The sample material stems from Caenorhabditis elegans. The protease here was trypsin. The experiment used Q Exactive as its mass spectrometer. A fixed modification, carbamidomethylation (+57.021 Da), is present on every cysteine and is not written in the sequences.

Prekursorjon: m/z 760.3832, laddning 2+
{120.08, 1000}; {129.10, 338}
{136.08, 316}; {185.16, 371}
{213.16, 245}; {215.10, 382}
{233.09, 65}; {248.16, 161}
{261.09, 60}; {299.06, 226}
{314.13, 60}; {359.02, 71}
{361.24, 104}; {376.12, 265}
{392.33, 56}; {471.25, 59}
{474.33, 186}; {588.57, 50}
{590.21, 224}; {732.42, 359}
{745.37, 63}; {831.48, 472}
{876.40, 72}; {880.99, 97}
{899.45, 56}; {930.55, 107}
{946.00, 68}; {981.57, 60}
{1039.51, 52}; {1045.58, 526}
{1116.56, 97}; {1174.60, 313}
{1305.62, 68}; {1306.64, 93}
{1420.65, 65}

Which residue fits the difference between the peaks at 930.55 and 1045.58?
The gap comes to 115.03. The residue that fits is aspartate (D), residue mass 115.03.

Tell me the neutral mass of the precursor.
1518.752 Da, calculated as (m/z − 1.00728) × 2.

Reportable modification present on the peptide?
Nope.

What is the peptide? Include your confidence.
VDMEDVVEELITK
Confidence in the match: 99%

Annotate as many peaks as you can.
y9	1045.58
y7	831.48
b2	215.10
y6	732.42
y1-H2O	129.10
y10	1174.60
DME internal	376.12
b5	590.21
y4	474.33
y2	248.16
y8	930.55
y3	361.24
ME-CO internal	233.09
ME internal	261.09
VEEL internal	471.25